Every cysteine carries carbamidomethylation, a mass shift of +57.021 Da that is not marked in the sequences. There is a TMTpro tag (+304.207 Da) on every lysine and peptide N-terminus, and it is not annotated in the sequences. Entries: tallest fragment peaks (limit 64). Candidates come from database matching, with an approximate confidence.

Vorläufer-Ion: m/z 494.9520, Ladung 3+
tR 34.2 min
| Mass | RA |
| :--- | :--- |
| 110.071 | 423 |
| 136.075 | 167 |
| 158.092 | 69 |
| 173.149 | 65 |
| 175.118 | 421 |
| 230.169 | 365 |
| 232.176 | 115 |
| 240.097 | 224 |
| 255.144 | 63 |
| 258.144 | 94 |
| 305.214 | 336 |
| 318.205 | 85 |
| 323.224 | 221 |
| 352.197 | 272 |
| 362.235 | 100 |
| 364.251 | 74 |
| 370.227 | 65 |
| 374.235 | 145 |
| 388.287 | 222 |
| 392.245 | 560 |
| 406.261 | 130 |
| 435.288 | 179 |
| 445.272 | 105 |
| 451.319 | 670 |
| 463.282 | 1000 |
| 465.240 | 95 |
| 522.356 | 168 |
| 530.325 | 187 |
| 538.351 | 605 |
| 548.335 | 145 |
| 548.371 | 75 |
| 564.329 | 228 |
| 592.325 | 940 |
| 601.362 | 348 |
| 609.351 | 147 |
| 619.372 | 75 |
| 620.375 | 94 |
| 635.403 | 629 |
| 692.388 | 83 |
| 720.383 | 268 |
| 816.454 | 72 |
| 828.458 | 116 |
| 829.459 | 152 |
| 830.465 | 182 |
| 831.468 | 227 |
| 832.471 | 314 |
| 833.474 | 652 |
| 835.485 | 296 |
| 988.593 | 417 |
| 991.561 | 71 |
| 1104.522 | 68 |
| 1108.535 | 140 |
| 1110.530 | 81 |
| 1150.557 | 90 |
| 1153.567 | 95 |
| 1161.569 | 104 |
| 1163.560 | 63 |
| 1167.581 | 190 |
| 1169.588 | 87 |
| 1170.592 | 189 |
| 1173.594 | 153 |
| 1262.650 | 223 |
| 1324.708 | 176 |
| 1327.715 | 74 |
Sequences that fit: {"SAEQQPSK": "near certain, 99%"}
Molecular formula: C51[13C]14H109N13[15N]4O21
Monoisotopic mass: 1481.8335 Da
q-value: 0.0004
Organism: Mus musculus
Explained peaks:
451.319,y1
538.351,y2
635.403,y3
318.205,y3^2
392.245,b1
463.282,b2
592.325,b3
720.383,b4
445.272,b2-H2O
364.251,a1
435.288,a2
564.329,a3
692.388,a4
305.214,intact tag

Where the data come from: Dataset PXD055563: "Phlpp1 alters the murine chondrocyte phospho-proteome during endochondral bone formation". Biological source: Mus musculus. Sample details: material: chondrocytes; extract: total protein (unenriched); fraction: 11. The proteins were cleaved with trypsin. MS instrument: Orbitrap Fusion Lumos.